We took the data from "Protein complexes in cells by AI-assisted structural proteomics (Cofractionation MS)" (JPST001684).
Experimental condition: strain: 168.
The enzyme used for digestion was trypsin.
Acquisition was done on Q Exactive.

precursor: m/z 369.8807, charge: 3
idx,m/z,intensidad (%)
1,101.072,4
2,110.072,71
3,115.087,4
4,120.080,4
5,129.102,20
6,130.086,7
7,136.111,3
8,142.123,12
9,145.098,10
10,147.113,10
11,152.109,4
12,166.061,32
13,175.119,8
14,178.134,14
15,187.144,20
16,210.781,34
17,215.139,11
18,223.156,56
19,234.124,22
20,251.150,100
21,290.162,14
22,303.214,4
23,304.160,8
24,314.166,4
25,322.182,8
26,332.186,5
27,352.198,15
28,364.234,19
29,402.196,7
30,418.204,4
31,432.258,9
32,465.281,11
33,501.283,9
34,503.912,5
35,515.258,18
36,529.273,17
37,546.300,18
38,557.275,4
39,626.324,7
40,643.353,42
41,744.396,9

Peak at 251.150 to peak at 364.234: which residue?
Spacing 113.084 -> leucine or isoleucine (L/I), residue mass 113.084.

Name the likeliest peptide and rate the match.
LHITPNERK
Assignment confidence: 99%

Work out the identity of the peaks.
110.072  immonium H
129.102  y1-H2O
130.086  y1-NH3
147.113  y1
152.109  y2++
187.144  internal-IT-CO
215.139  internal-IT
223.156  a2
251.150  b2
303.214  y2
322.182  y5++
332.186  y8+++
352.198  internal-HIT
364.234  b3
432.258  y3
465.281  b4
529.273  y4-NH3
546.300  y4
626.324  y5-NH3
643.353  y5
744.396  y6